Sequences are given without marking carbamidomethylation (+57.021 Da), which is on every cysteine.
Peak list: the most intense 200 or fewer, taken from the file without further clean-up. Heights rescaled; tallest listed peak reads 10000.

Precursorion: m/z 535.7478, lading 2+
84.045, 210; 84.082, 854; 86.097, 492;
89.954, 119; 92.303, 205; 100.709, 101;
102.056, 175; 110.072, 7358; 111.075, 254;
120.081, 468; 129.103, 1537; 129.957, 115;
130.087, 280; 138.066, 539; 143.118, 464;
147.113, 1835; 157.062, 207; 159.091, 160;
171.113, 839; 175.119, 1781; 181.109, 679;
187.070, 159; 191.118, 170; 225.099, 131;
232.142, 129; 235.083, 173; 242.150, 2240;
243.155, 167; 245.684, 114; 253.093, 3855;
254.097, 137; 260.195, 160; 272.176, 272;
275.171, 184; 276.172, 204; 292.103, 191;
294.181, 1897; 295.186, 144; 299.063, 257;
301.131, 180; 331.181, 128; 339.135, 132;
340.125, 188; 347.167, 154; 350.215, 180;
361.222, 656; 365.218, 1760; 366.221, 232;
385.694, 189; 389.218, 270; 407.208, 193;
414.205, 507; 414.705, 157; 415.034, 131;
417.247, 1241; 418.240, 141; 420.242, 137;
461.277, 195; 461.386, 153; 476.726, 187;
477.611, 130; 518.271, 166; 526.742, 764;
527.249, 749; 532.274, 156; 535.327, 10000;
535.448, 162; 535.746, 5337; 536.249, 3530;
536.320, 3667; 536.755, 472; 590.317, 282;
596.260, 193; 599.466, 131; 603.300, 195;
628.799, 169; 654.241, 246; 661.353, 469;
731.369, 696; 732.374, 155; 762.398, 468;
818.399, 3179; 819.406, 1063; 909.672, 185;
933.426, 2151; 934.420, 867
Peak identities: 175.119 [y(1)]; 417.247 [y(3)]; 532.274 [y(4)]; 731.369 [y(7)]; 818.399 [y(8)]; 933.426 [y(9)]; 253.093 [b(2)]; 340.125 [b(3)]; 654.241 [b(7)]; 235.083 [b(2)-H2O]; 225.099 [a(2)]; 526.742 [parent-H2O(2+)]; 535.746 [parent(2+)]; 187.070 [internal AD]; 84.045 [imm. E-H2O]; 86.097 [imm. L/I]; 102.056 [imm. E]; 110.072 [imm. H]; 111.075 [imm. H iso1]; 254.097 [b(2) iso1]; 527.249 [parent-H2O(2+) iso1]; 536.249 [parent(2+) iso1]; 536.755 [parent(2+) iso2]; 732.374 [y(7) iso1]; 819.406 [y(8) iso1]
Sequence: HDSGAADLER
Certainty: 99%
Mods: none
Elemental formula: C42H67N15O18
Calculated mass: 1069.4789 Da
Error: +2.1 ppm
Matched intensity: 48%
Source protein: Huntingtin-interacting protein K (Hypk, Q9CR41)
Position in protein: 28-37
Species: Mus musculus
Observed mass: 1069.481 Da
Order taken from the database: G4-A6, L8-E9

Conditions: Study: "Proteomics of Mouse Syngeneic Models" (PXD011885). The sample derives from Mus musculus. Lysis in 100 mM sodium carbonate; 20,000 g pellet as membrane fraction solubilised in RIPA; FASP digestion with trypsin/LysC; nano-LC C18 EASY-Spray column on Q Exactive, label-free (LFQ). Sample conditions: strain: EMT6; tumor type: breast cancer; extract: membrane-enriched fraction. Proteins were subjected to digestion with trypsin. Fragment spectra were generated by HCD and measured on Q Exactive.